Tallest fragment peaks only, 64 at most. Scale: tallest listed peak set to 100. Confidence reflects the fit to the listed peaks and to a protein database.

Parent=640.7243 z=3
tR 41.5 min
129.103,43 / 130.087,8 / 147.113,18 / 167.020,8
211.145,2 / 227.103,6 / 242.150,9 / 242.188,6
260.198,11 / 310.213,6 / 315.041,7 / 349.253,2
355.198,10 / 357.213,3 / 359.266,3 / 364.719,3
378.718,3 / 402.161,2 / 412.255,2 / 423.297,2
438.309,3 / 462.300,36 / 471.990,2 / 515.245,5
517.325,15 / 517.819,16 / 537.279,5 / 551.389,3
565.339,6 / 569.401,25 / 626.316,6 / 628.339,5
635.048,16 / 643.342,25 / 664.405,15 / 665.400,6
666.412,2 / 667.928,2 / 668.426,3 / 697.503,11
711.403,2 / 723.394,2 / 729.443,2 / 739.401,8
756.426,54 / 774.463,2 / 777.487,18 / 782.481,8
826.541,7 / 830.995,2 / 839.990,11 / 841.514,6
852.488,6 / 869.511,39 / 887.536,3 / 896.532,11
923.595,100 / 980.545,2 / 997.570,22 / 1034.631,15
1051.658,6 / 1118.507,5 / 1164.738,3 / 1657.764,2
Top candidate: KLDTQGLLQPEKPIVLK [99%]
PTMs: none; Molecular formula: C88H154N22O25; Monoisotopic mass: 1919.1455 Da; Explained intensity: 88%; Source protein: Cytochrome P450 3A5 (CYP3A5, P20815); Taxon: Homo sapiens; Residues the ladder does not order: T4-Q5, P13-I14
Ion assignments:
129.103,43 = y1-H2O / 130.087,8 = y1-NH3 / 147.113,18 = y1 / 167.020,8 = ?
211.145,2 = internal PI / 227.103,6 = internal PE / 242.150,9 = internal LQ / 242.188,6 = b2
260.198,11 = y2 / 310.213,6 = internal PIV / 315.041,7 = ? / 349.253,2 = y6^2
355.198,10 = internal PEK / 357.213,3 = b3 / 359.266,3 = y3 / 364.719,3 = ?
378.718,3 = b7^2 / 402.161,2 = internal DTQG / 412.255,2 = internal QGLL / 423.297,2 = internal PIVL
438.309,3 = internal KPIV / 462.300,36 = y8^2 / 471.990,2 = ? / 515.245,5 = ?
517.325,15 = y9-H2O^2 / 517.819,16 = y9-NH3^2 / 537.279,5 = ? / 551.389,3 = ?
565.339,6 = internal PEKPI / 569.401,25 = y5 / 626.316,6 = b6-NH3 / 628.339,5 = ?
635.048,16 = parent-NH3^3 / 643.342,25 = b6 / 664.405,15 = internal PEKPIV / 665.400,6 = ?
666.412,2 = ? / 667.928,2 = y12^2 / 668.426,3 = y12^2+i / 697.503,11 = y6
711.403,2 = ? / 723.394,2 = ? / 729.443,2 = ? / 739.401,8 = b7-NH3
756.426,54 = b7 / 774.463,2 = ? / 777.487,18 = ? / 782.481,8 = y14^2
826.541,7 = y7 / 830.995,2 = b15^2 / 839.990,11 = y15^2 / 841.514,6 = a8
852.488,6 = b8-NH3 / 869.511,39 = b8 / 887.536,3 = b16^2 / 896.532,11 = y16^2
923.595,100 = y8 / 980.545,2 = b9-NH3 / 997.570,22 = b9 / 1034.631,15 = y9-NH3
1051.658,6 = y9 / 1118.507,5 = ? / 1164.738,3 = y10 / 1657.764,2 = ?

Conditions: Species of origin: Homo sapiens. Precursors were fragmented using HCD.